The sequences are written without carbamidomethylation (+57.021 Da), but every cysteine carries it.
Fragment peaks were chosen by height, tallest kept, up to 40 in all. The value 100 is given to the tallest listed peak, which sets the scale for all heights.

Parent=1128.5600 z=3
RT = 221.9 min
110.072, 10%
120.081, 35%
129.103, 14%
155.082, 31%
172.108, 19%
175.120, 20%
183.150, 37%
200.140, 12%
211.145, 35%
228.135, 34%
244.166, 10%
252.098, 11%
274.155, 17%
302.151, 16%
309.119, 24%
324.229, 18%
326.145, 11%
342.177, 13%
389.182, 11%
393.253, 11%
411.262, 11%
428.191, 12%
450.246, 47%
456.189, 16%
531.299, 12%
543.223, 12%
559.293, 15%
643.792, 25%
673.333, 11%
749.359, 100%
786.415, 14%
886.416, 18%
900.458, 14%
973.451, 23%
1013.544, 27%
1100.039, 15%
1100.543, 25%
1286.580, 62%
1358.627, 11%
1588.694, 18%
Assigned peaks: 175.120 y1 | 450.246 y3 | 749.359 y6 | 886.416 y7 | 973.451 y8 | 1286.580 y11 | 643.792 y11(2+) | 1588.694 y15 | 1100.039 y21(2+) | 326.145 b4 | 252.098 b3-NH3 | 309.119 b4-NH3 | 456.189 b5-NH3 | 543.223 b6-NH3 | 155.082 int PG | 183.150 int IP-CO | 200.140 int LN-CO | 211.145 int IP | 228.135 int LN | 302.151 int PGF | 324.229 int IPI | 342.177 int NLN | 389.182 int PGFS | 411.262 int PILS | 110.072 imm H | 120.081 imm F | 1100.543 y21(2+)+i
Peptide call: GNPGFSGLNLNIPILSSLGSSAPSESHPSDFQR picked at isotope +1
P(correct): 70%
Competing matches: GN(+0.98)PGFSGLNLNIPILSSLGSSAPSESHPSDFQR, 10%; GNPGFSGLNLN(+0.98)IPILSSLGSSAPSESHPSDFQR, 5%; GNPGFSGLN(+0.98)LNIPILSSLGSSAPSESHPSDFQR, 5%

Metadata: The sample analysed here came from Homo sapiens. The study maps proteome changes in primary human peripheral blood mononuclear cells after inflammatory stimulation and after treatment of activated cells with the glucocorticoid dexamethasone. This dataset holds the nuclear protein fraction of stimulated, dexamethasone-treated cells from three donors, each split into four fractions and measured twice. Experimental condition: material: peripheral blood mononuclear cells; treatment: inflammatory stimulation plus dexamethasone; extract: nuclear proteins; method: Q Exactive LC-MS/MS. Protease used: trypsin. How were the ions fragmented? By HCD.